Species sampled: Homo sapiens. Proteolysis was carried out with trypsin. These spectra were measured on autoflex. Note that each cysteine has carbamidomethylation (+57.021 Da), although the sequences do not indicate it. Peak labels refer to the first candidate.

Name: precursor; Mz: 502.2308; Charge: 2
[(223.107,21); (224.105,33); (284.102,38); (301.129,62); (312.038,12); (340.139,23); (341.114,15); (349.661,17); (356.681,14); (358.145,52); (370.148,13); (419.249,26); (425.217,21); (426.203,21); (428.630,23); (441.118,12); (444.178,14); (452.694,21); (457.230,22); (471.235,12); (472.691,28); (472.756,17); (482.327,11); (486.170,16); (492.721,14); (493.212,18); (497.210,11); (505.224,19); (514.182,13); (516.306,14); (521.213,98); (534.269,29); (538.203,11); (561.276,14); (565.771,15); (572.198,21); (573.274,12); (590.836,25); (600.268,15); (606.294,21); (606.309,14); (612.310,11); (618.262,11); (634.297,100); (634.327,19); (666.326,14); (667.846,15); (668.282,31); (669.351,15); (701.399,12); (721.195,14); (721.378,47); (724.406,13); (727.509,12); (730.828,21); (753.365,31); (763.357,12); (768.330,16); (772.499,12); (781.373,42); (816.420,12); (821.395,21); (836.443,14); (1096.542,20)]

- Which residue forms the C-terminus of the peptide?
  F = phenylalanine.

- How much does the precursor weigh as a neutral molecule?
  The expression (m/z − 1.00728) × 2 evaluates to 1002.447 Da.

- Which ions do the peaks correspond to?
  223.107  y(2)
301.129  b(2)
340.139  b(3)-H2O
471.235  int HGYI
521.213  b(4)
634.297  b(5)
763.357  b(6)-H2O

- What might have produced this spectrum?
  YHGYIFGF - very high, 99%

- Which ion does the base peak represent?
  The ion at m/z 634.297 is b(5), corresponding to the first 5 residues (YHGYI), charge 1+.

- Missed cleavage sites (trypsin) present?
  None present.

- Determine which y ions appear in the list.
  y2.

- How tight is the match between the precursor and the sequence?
  Computed m/z 502.2373, giving -12.8 ppm error.